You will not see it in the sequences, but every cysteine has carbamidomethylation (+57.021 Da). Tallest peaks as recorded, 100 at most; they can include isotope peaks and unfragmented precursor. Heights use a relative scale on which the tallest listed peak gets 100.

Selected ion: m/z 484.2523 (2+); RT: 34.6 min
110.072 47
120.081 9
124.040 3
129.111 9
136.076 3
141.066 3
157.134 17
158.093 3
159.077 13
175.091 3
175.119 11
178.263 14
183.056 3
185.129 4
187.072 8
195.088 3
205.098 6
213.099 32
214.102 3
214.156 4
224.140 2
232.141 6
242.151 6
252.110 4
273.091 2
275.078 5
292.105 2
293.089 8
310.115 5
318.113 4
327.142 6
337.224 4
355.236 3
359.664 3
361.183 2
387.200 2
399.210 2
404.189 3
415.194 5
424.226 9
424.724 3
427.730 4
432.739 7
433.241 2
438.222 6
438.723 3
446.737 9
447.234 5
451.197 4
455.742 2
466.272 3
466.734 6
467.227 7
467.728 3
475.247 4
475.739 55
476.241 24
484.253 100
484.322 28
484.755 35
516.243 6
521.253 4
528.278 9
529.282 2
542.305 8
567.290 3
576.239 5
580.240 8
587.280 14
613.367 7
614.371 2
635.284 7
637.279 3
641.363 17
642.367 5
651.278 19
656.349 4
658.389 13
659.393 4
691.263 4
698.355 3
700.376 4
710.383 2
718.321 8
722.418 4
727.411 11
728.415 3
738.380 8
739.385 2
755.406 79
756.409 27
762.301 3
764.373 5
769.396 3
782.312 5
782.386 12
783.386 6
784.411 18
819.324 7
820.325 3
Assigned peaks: 213.099 = y(2) +HG | 327.142 = y(3) +N | 415.194 = b(3) +REE | 528.278 = b(4) +L | 641.363 = b(5) +L | 755.406 = b(6) +N | 446.737 = b(7)^2 +H | 195.088 = y(2)-H2O | 310.115 = y(3)-NH3 | 738.380 = b(6)-NH3 | 438.222 = b(7)-NH3^2 | 387.200 = a(3) | 613.367 = a(5) | 727.411 = a(6) | 475.247 = precursor-H2O^2 | 475.739 = precursor-NH3^2 | 484.253 = precursor^2 | 110.072 = imm. H | 214.102 = y(2)+i | 438.723 = b(7)-NH3^2+i | 447.234 = b(7)^2+i | 476.241 = precursor-NH3^2+i | 484.755 = precursor^2+i | 529.282 = b(4)+i | 614.371 = a(5)+i | 642.367 = b(5)+i | 728.415 = a(6)+i | 739.385 = b(6)-NH3+i | 756.409 = b(6)+i
ID: REELLNHG - 98%
Mods: none
Explained intensity: 54%
Backbone bonds with an ion: 5 of 7
Source protein: Oligopeptide ABC transporter, ATP-binding protein (oppD, Q2K5M1)
Residues: 326-333
Apparently also in the isolation window: DAMAEEM(ox)R (2+, m/z 484.69): 175.119 = y(1) | 187.072 = b(2) | 318.113 = b(3) | 451.197 = y(3) | 580.240 = y(4) | 651.278 = y(5)

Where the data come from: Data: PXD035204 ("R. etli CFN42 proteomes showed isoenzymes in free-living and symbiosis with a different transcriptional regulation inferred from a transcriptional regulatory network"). Source species: Rhizobium etli CFN 42. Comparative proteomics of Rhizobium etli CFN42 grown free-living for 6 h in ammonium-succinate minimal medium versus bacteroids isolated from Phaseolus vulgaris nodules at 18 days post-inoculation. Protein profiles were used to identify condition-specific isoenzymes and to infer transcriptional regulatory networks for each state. Digestion: trypsin. Tandem mass spectra were obtained on LTQ by means of HCD fragmentation.